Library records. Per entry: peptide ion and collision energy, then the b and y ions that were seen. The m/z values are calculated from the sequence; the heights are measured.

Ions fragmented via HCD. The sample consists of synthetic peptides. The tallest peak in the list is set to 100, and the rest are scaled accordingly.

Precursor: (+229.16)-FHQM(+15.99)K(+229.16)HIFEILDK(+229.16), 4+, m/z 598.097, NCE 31
> 302.697 3.7 <y(3)²⁺>
> 321.682 3.7 <b(3)²⁺>
> 359.239 3.7 <y(4)²⁺>
> 376.276 40.7 <y(1)>
> 382.888 3.7 <b(5)³⁺>
> 428.574 55.6 <b(6)³⁺>
> 466.269 40.7 <b(7)³⁺>
> 491.303 75.9 <y(2)>
> 514.298 7.4 <b(2)>
> 515.292 35.2 <b(8)³⁺>
> 558.306 100.0 <b(9)³⁺>
> 573.828 7.4 <b(5)²⁺>
> 583.344 18.5 <y(10)³⁺>
> 596.001 44.4 <b(10)³⁺>
> 604.387 74.1 <y(3)>
> 626.030 3.7 <y(11)³⁺>
> 633.695 13.0 <b(11)³⁺>
> 642.356 22.2 <b(3)>
> 671.717 1.9 <y(12)³⁺>
> 672.038 9.3 <b(12)³⁺>
> 698.900 7.4 <b(7)²⁺>
> 717.471 27.8 <y(4)>
> 772.434 3.7 <b(8)²⁺>
> 800.995 1.9 <y(9)²⁺>
> 836.955 18.5 <b(9)²⁺>
> 846.513 29.6 <y(5)>
> 893.497 7.4 <b(10)²⁺>
> 993.582 42.6 <y(6)>
> 1106.666 3.7 <y(7)>

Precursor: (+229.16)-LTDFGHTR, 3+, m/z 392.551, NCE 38
> 175.119 29.0 <y(1)>
> 207.116 28.0 <y(3)²⁺>
> 235.627 15.0 <y(4)²⁺>
> 276.167 40.0 <y(2)>
> 309.161 6.0 <y(5)²⁺>
> 343.254 32.0 <b(1)>
> 413.226 24.0 <y(3)>
> 444.302 20.0 <b(2)>
> 470.247 50.0 <y(4)>
> 559.329 100.0 <b(3)>
> 617.315 10.0 <y(5)>
> 706.397 4.0 <b(4)>
> 732.342 2.0 <y(6)>
> 763.419 5.0 <b(5)>
> 833.390 2.0 <y(7)>

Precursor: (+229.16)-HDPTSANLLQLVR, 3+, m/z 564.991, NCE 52
> 175.119 22.0 <y(1)>
> 184.118 9.0 <b(1)²⁺>
> 241.632 17.0 <b(2)²⁺>
> 274.187 5.0 <y(2)>
> 290.158 4.0 <b(3)²⁺>
> 340.682 2.0 <b(4)²⁺>
> 367.229 30.0 <b(1)>
> 384.198 1.0 <b(5)²⁺>
> 387.271 6.0 <y(3)>
> 482.256 100.0 <b(2)>
> 515.330 10.0 <y(4)>
> 579.309 3.0 <b(3)>
> 628.414 10.0 <y(5)>
> 680.357 2.0 <b(4)>
> 741.498 3.0 <y(6)>
> 767.389 1.0 <b(5)>
> 855.541 2.0 <y(7)>
> 952.469 1.0 <b(7)>
> 1013.610 1.0 <y(9)>

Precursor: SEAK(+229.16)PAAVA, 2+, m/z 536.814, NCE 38
> 189.123 19.0 <y(2)>
> 217.082 23.0 <b(2)>
> 260.160 2.0 <y(3)>
> 288.119 6.0 <b(3)>
> 323.192 6.0 <b(4)²⁺>
> 371.718 5.0 <b(5)²⁺>
> 407.237 11.0 <b(6)²⁺>
> 428.250 15.0 <y(5)>
> 442.756 31.0 <b(7)²⁺>
> 492.290 5.0 <b(8)²⁺>
> 645.377 100.0 <b(4)>
> 742.430 2.0 <b(5)>
> 785.508 6.0 <y(6)>
> 813.467 16.0 <b(6)>
> 856.545 11.0 <y(7)>
> 884.504 19.0 <b(7)>

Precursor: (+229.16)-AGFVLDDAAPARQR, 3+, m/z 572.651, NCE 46
> 120.081 23.0 <imm. F>
> 175.119 44.0 <y(1)>
> 265.662 1.0 <y(4)²⁺>
> 301.207 18.0 <b(1)>
> 303.178 10.0 <y(2)>
> 314.188 25.0 <y(5)²⁺>
> 349.706 8.0 <y(6)²⁺>
> 358.229 37.0 <b(2)>
> 385.225 35.0 <y(7)²⁺>
> 442.738 11.0 <y(8)²⁺>
> 459.279 2.0 <y(3)>
> 505.297 100.0 <b(3)>
> 530.316 2.0 <y(4)>
> 556.794 1.0 <y(10)²⁺>
> 604.366 62.0 <b(4)>
> 627.369 13.0 <y(5)>
> 698.406 3.0 <y(6)>
> 708.373 2.0 <y(13)²⁺>
> 717.450 7.0 <b(5)>
> 769.443 5.0 <y(7)>
> 832.477 8.0 <b(6)>
> 884.470 2.0 <y(8)>
> 947.504 12.0 <b(7)>
> 1112.581 1.0 <y(10)>

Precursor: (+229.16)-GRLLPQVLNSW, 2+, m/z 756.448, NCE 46
> 205.097 24.0 <y(1)>
> 287.192 4.0 <b(1)>
> 292.129 15.0 <y(2)>
> 383.760 20.0 <b(5)²⁺>
> 443.293 25.0 <b(2)>
> 447.790 100.0 <b(6)²⁺>
> 497.324 19.0 <b(7)²⁺>
> 553.866 5.0 <b(8)²⁺>
> 556.377 10.0 <b(3)>
> 610.887 4.0 <b(9)²⁺>
> 669.461 13.0 <b(4)>
> 766.514 9.0 <b(5)>
> 894.572 39.0 <b(6)>
> 993.641 8.0 <b(7)>
> 1106.725 1.0 <b(8)>
> 1220.768 1.0 <b(9)>

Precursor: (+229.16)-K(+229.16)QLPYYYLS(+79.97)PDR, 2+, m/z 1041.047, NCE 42
> 175.119 100.0 <y(1)>
> 290.146 4.0 <y(2)>
> 387.199 55.0 <y(3)>
> 587.428 71.0 <b(1)>
> 626.379 33.0 <b(6)²⁺>
> 707.910 10.0 <b(7)²⁺>
> 715.487 77.0 <b(2)>
> 828.571 44.0 <b(3)>
> 925.624 4.0 <b(4)>
> 1088.687 11.0 <b(5)>
> 1251.750 8.0 <b(6)>

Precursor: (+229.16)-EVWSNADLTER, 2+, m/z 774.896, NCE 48
> 175.119 57.0 <y(1)>
> 304.162 7.0 <y(2)>
> 359.213 100.0 <b(1)>
> 405.209 6.0 <y(3)>
> 458.281 41.0 <b(2)>
> 518.293 38.0 <y(4)>
> 633.320 2.0 <y(5)>
> 644.361 14.0 <b(3)>
> 704.357 4.0 <y(6)>
> 731.393 10.0 <b(4)>
> 818.400 2.0 <y(7)>
> 845.435 8.0 <b(5)>
> 905.432 3.0 <y(8)>
> 1031.500 9.0 <b(7)>
> 1091.512 2.0 <y(9)>
> 1190.580 2.0 <y(10)>

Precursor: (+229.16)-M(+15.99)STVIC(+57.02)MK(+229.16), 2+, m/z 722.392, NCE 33
> 376.276 68.0 <y(1)>
> 377.206 40.0 <b(1)>
> 464.238 14.0 <b(2)>
> 507.316 39.0 <y(2)>
> 565.285 22.0 <b(3)>
> 664.354 29.0 <b(4)>
> 667.347 100.0 <y(3)>
> 777.438 19.0 <b(5)>
> 780.431 74.0 <y(4)>
> 879.499 40.0 <y(5)>
> 937.468 9.0 <b(6)>
> 980.547 41.0 <y(6)>
> 1067.579 57.0 <y(7)>

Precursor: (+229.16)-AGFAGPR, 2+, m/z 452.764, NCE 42
> 175.119 81.0 <y(1)>
> 272.172 19.0 <y(2)>
> 301.207 24.0 <b(1)>
> 329.193 16.0 <y(3)>
> 358.229 40.0 <b(2)>
> 400.230 8.0 <y(4)>
> 505.297 100.0 <b(3)>
> 576.334 56.0 <b(4)>
> 604.320 19.0 <y(6)>
> 633.356 64.0 <b(5)>

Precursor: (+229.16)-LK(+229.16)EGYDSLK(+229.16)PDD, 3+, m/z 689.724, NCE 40
> 249.072 6.0 <y(2)>
> 343.254 22.0 <b(1)>
> 346.124 35.0 <y(3)>
> 350.760 8.0 <b(2)²⁺>
> 415.281 20.0 <b(3)²⁺>
> 443.792 15.0 <b(4)²⁺>
> 525.323 9.0 <b(5)²⁺>
> 582.837 100.0 <b(6)²⁺>
> 626.353 40.0 <b(7)²⁺>
> 682.895 15.0 <b(8)²⁺>
> 700.512 9.0 <b(2)>
> 703.382 22.0 <y(4)>
> 816.466 4.0 <y(5)>
> 829.555 7.0 <b(3)>
> 861.524 2.0 <b(9)²⁺>
> 862.959 5.0 <y(11)²⁺>
> 886.576 4.0 <b(4)>
> 903.498 18.0 <y(6)>
> 1018.525 5.0 <y(7)>
> 1049.640 3.0 <b(5)>
> 1164.667 22.0 <b(6)>
> 1238.610 4.0 <y(9)>
> 1251.698 11.0 <b(7)>
> 1364.783 6.0 <b(8)>
> 1367.653 2.0 <y(10)>

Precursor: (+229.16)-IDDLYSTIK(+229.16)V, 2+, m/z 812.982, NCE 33
> 343.254 36.0 <b(1)>
> 458.281 45.0 <b(2)>
> 475.344 37.0 <y(2)>
> 573.308 100.0 <b(3)>
> 588.428 10.0 <y(3)>
> 686.392 33.0 <b(4)>
> 689.476 13.0 <y(4)>
> 754.442 63.0 <b(9)²⁺>
> 776.508 31.0 <y(5)>
> 849.456 19.0 <b(5)>
> 936.488 12.0 <b(6)>
> 939.571 19.0 <y(6)>
> 1037.535 12.0 <b(7)>
> 1052.655 46.0 <y(7)>
> 1150.619 14.0 <b(8)>
> 1167.682 23.0 <y(8)>
> 1282.709 18.0 <y(9)>

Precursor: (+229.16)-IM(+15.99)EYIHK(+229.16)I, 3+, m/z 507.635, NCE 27
> 313.713 100.0 <y(3)²⁺>
> 370.255 10.5 <y(4)²⁺>
> 451.787 10.5 <y(5)²⁺>
> 489.360 84.2 <y(2)>
> 490.290 5.3 <b(2)>
> 516.773 47.4 <b(6)²⁺>
> 619.332 42.1 <b(3)>
> 626.419 84.2 <y(3)>
> 739.503 10.5 <y(4)>
> 782.396 42.1 <b(4)>
> 895.480 47.4 <b(5)>